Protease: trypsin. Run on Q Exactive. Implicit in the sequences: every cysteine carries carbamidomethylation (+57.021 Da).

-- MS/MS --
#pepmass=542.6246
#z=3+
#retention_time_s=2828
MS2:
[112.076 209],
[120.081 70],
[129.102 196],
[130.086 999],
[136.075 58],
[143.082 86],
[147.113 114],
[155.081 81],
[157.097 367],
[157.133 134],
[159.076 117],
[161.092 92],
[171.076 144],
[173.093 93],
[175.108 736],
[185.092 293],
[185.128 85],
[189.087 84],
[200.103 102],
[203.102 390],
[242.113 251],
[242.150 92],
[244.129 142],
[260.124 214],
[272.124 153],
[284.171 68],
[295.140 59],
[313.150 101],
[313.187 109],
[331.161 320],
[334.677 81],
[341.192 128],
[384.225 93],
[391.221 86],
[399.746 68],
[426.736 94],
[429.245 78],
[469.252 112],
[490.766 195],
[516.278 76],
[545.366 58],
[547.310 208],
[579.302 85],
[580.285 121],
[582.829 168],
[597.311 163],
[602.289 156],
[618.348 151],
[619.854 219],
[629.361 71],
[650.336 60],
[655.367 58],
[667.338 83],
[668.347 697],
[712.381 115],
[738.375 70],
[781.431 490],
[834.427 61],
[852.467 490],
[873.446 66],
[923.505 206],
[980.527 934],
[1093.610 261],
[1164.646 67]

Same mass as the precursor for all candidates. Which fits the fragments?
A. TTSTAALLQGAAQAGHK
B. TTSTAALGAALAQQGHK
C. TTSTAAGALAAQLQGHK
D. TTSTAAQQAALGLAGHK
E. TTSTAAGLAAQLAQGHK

TTSTAALGAALAQQGHK, labeled B.

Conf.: 0.99
Ion assignments:
y1 +K	147.113
y2 +H	284.171
y3 +G	341.192
y4 +Q	469.252
y5 +Q	597.311
y6 +A	668.347
y6²⁺	334.677
y7 +L	781.431
y7²⁺	391.221
y8 +A	852.467
y8²⁺	426.736
y9 +A	923.505
y10 +G	980.527
y10²⁺	490.766
y11 +L	1093.610
y11²⁺	547.310
y12 +A	1164.646
y12²⁺	582.829
y13²⁺ +A	618.348
y15²⁺ +ST	712.381
b2 +TT	203.102
y1-H2O	129.102
y1-NH3	130.086
y5-NH3	580.285
b2-H2O	185.092
b3-H2O	272.124
a2	175.108
internal AA	143.082
internal TA-H2O	155.081
internal AL-CO	157.133
internal TS-CO	161.092
internal TS-H2O	171.076
internal TA	173.093
internal AL	185.128
internal TS	189.087
internal AQ	200.103
internal STA-H2O	242.113
internal ALG	242.150
internal TAA	244.129
internal STA	260.124
internal LAQ	313.187
internal STAA	331.161
internal ALAQ	384.225